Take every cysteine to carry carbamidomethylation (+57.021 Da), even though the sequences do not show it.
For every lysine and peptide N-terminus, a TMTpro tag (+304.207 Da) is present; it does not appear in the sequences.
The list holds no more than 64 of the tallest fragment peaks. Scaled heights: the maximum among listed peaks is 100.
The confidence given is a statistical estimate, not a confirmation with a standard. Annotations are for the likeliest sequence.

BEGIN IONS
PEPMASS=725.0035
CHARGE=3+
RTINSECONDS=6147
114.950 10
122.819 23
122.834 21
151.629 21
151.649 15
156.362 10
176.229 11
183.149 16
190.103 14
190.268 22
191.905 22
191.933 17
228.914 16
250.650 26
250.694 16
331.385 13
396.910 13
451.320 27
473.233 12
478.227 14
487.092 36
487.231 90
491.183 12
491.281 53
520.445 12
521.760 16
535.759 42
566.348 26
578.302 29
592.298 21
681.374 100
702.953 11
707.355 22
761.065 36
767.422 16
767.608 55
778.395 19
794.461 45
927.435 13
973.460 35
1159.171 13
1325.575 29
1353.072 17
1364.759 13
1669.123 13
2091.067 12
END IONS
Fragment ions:
- y3+, 681.374
- b2+, 491.281
- y4+, 794.461
- y1+, 451.320
- y2+, 566.348
- b4+, 707.355
- b5+, 778.395
Candidate: ADSEAS[Phospho]S[Phospho]GPLLDDK, 99%
Chemical formula: C73[13C]14H145N17[15N]4O38P2
Calculated mass: 2171.9886 Da
Intensity explained: 26%
Organism: Mus musculus
Measured neutral mass: 2171.989 Da
Order not shown by the fragments: A1-D2, S3-E4, S6-L10

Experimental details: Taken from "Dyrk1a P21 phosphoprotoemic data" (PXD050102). The sample was sourced from Mus musculus. The study characterises knock-in mice carrying a human autism-linked Dyrk1a frameshift mutation (I48K) and tests whether early chronic lithium treatment rescues their phenotypes. Whole-brain phospho-proteomes were compared between wild-type and mutant mice, vehicle- or lithium-treated, at postnatal day 21. Only two fraction runs are deposited, so each run likely holds several conditions. Recorded for this sample: material: whole brain; time: postnatal day 21; extract: phosphopeptide immunoaffinity enrichment. Cleavage enzyme: trypsin. Instrument: Orbitrap Fusion, HCD.